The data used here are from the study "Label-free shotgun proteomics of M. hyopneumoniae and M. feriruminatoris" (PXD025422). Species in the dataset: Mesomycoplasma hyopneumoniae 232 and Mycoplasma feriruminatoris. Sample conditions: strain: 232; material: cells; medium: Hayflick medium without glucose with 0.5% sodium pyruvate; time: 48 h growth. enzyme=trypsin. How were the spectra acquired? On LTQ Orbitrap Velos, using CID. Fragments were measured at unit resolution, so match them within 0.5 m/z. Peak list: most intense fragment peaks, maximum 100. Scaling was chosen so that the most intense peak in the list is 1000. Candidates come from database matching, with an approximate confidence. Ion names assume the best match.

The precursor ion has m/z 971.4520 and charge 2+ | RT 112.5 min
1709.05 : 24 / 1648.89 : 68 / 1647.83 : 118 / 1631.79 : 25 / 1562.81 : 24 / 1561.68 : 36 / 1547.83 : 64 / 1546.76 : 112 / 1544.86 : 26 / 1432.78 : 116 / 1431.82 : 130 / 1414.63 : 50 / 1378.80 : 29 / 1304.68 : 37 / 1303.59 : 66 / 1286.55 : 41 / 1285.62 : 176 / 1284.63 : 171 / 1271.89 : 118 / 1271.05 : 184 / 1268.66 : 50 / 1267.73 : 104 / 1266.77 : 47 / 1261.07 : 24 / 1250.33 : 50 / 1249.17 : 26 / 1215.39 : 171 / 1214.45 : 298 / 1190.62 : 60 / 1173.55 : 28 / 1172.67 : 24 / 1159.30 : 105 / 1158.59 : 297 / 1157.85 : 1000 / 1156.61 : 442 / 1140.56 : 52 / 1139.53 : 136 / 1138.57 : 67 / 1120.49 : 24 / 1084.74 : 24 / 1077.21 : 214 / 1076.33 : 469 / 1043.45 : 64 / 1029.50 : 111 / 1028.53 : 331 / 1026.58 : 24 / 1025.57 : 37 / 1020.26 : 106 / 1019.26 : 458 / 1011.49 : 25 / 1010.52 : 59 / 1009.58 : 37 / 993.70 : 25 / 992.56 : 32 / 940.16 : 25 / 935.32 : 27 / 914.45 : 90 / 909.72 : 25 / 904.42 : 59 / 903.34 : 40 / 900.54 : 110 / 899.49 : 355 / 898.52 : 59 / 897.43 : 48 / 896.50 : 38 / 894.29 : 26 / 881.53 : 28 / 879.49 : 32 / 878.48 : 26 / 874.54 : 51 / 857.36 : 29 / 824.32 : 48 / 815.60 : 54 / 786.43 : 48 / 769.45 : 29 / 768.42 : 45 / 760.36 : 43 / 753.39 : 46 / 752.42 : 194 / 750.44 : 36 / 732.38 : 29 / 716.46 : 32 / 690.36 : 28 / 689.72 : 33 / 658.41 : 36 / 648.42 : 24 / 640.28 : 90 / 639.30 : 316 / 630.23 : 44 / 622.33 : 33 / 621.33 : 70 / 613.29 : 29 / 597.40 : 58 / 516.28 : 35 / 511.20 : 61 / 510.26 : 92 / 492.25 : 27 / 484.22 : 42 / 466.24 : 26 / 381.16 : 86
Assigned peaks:
y3 381.16
y4 510.26
y5 639.30
y6 752.42
y7 899.49
y8 1028.53
y9 1156.61
y10 1284.63
y11 1431.82
y11^2+ 716.46
y12 1546.76
y13 1647.83
b5 658.41
b6 786.43
b7 914.45
b8 1043.45
b9 1190.62
b10 1303.59
b12 1561.68
y4-H2O 492.25
y5-H2O 621.33
y7-H2O 881.53
y8-H2O 1010.52
y9-H2O 1138.57
y9-NH3 1139.53
b6-H2O 768.42
b7-H2O 896.50
b7-NH3 897.43
b8-H2O 1025.57
b9-NH3 1173.55
b10-H2O 1285.62
a5 630.23
y6 M+1 753.39
y7 M+1 900.54
y8 M+1 1029.50
y9-NH3 M+1 1140.56
b10 M+1 1304.68
y12 M+1 1547.83
b12 M+1 1562.81
y13 M+1 1648.89
Ranking: {"FFTDFQQEFIEEFSK": "99%"}
Chemical formula: C93H124N18O28
Calculated monoisotopic mass: 1940.8832 Da
Precursor mass error: +3.2 ppm
Intensity explained: 43%
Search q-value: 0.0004
Protein match: ABC transporter ATP binding protein (mhp611, Q5ZZU6)
Position in protein: 958-972
Species: Mesomycoplasma hyopneumoniae
Stretches of unproven order: F13-K15